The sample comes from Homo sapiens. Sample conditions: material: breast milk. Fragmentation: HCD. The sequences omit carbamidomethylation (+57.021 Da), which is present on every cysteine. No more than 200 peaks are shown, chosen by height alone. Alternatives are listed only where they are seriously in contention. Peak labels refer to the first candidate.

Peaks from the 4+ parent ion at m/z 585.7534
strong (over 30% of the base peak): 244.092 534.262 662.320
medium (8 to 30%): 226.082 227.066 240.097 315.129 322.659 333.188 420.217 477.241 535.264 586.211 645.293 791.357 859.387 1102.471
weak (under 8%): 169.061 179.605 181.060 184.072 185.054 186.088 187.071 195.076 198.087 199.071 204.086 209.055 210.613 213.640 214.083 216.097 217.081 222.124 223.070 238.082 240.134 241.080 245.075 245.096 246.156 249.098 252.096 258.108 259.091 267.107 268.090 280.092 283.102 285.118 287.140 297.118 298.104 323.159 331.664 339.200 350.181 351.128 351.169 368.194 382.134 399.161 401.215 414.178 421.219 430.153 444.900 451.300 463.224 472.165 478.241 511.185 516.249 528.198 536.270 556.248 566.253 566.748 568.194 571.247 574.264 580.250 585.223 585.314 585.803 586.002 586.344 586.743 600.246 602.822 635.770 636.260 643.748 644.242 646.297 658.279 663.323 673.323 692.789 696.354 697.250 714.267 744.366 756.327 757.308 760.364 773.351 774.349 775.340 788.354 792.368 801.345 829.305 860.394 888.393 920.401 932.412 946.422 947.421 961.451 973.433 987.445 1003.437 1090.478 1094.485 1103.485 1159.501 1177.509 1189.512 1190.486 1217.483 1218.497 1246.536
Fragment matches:
* 246.156 = y2 +RA
* 333.188 = y3 +S
* 420.217 = y4 +S
* 210.613 = y4(2+)
* 477.241 = y5 +G
* 534.262 = y6 +G
* 662.320 = y7 +Q
* 331.664 = y7(2+)
* 791.357 = y8 +E
* 920.401 = y9 +E
* 1094.485 = y11 +SS
* 244.092 = b2 +DQ
* 315.129 = b3 +A
* 430.153 = b4 +D
* 801.345 = b8
* 888.393 = b9 +S
* 987.445 = b10 +V
* 1102.471 = b11 +D
* 1189.512 = b12 +S
* 1246.536 = b13 +G
* 516.249 = y6-H2O
* 645.293 = y7-NH3
* 322.659 = y7-H2O(2+)
* 773.351 = y8-H2O
* 226.082 = b2-H2O
* 227.066 = b2-NH3
* 297.118 = b3-H2O
* 298.104 = b3-NH3
* 658.279 = b14-H2O(2+)
* 216.097 = a2
* 186.088 = QG internal
* 187.071 = AD internal
* 199.071 = SE-H2O internal
* 217.081 = SE internal
* 240.097 = EQ-H2O internal
* 241.080 = EE-H2O internal
* 258.108 = EQ internal
* 259.091 = EE internal
* 245.096 = b2 isotope
* 323.159 = y7-H2O(2+) isotope
* 421.219 = y4 isotope
* 478.241 = y5 isotope
* 535.264 = y6 isotope
* 536.270 = y6 2nd isotope
* 646.297 = y7-NH3 isotope
* 663.323 = y7 isotope
* 774.349 = y8-H2O isotope
* 792.368 = y8 isotope
Best candidate: DQADGSRASVDSGSSEEQGGSSRA (99%)
PTMs: none
Elemental formula: C87H142N32O44
Backbone bonds with an ion: 17 of 23
Protein: Polymeric immunoglobulin receptor (PIGR, P01833)
Protein's organism: Homo sapiens
Residues whose order the peaks leave open: D1-Q2, G5-A8, R23-A24